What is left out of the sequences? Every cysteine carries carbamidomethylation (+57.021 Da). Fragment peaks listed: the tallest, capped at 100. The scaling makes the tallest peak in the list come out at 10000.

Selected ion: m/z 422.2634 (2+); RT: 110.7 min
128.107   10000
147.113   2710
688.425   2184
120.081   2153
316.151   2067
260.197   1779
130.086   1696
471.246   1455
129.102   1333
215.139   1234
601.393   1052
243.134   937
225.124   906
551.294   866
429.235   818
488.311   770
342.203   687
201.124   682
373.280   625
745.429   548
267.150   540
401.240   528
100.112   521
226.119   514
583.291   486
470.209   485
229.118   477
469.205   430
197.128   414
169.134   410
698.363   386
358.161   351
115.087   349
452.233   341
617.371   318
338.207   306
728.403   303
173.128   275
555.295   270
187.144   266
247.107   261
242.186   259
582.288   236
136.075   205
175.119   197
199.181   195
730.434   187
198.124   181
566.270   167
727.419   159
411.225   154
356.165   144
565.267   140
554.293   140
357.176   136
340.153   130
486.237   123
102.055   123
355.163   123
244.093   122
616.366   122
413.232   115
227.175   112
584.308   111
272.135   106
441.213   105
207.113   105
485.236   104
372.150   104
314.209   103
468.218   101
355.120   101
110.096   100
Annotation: 102.055: immonium E, 129.102: y1-H2O, 130.086: y1-NH3, 147.113: y1, 215.139: a2, 225.124: b2-H2O, 242.186: y2-H2O, 243.134: b2, 260.197: y2, 338.207: b3-H2O, 340.153: int ELD-H2O, 342.203: int LDI, 358.161: int ELD, 373.280: y3, 471.246: b4, 488.311: y4, 601.393: y5, 730.434: y6
Plausible peptides:
* IELDILK 0.70
* ELIDLIK 0.10
* LEIDLLK 0.10
* LELDLLK 0.10
Neutral mass: 842.512 Da

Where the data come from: The sample is from Bombyx mori. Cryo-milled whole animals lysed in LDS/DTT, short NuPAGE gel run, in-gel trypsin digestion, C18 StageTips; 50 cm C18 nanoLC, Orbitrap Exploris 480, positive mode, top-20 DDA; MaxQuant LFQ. Conditions of this sample: material: whole animal; time: egg, freshly laid (white); stage: egg. The digest was prepared with trypsin. Data were collected with HCD fragmentation on Orbitrap Exploris 480.